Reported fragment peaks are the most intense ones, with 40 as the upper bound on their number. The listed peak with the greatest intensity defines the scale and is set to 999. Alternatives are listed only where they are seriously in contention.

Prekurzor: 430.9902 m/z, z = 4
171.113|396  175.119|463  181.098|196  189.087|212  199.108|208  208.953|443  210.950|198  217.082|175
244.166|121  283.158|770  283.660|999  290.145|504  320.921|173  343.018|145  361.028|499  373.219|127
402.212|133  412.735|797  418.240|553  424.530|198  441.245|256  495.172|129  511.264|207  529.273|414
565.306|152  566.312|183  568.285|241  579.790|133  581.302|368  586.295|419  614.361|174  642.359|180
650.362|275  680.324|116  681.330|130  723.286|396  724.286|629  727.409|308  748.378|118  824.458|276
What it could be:
* [Carbamidomethyl]-SRTPSLPTPPTREPK (30%)
Measured neutral mass: 1719.932 Da
Peaks accounted for: [(244.17, "y2"), (727.41, "y6"), (824.46, "y7"), (412.74, "y7++"), (402.21, "b3"), (586.30, "b5"), (568.29, "b5-H2O")]

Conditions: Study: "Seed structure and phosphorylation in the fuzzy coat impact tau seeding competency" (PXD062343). The sample comes from Homo sapiens. Conditions of this sample: treatment: GSK3 beta kinase. The sample was digested using trypsin. Spectra were acquired by HCD fragmentation; the instrument was Orbitrap Exploris 480.